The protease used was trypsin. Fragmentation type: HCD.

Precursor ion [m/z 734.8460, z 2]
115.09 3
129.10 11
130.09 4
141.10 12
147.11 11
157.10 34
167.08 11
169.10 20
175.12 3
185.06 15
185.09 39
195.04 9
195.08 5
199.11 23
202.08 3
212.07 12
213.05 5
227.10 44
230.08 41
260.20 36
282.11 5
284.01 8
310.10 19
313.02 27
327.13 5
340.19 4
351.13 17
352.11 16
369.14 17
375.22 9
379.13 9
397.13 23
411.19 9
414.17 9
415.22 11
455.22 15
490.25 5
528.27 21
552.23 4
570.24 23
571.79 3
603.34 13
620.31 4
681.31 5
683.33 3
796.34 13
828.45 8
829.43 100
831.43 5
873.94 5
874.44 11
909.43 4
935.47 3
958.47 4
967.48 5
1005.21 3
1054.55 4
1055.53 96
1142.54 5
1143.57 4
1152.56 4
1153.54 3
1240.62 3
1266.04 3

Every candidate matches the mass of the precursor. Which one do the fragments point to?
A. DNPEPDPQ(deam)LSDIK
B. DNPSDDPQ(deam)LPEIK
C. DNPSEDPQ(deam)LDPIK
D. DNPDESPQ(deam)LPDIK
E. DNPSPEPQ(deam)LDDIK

E; DNPSPEPQ(deam)LDDIK. Series b and y, matched ions: 8 for A, 10 for B, 10 for C, 8 for D and 15 for E.

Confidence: almost certain, 99%
Interpreted peaks: 829.43 y7, 1055.53 y9, 227.10 internal-PE, 230.08 b2, 185.09 internal-PS, 260.20 y2, 157.10 internal-PS-28, 199.11 internal-PE-28, 570.24 internal-PQ(deam)LDD, 397.13 b4-17, 528.27 y9^2, 310.10 b3-17, 455.22 internal-PQ(deam)LD, 603.34 y5, 212.07 b2-18, 415.22 y7^2, 129.10 y1-18, 147.11 y1, 167.08 internal-PS-18, 414.17 b4, 375.22 y3, 411.19 internal-PSPE, 327.13 b3, 681.31 internal-PEPQ(deam)LD, 213.05 b2-17, 490.25 y4, 620.31 y11^2, 958.47 y8, 130.09 y1-17, 340.19 internal-PQ(deam)L, 202.08 a2, 683.33 internal-PQ(deam)LDDI, 571.79 y10^2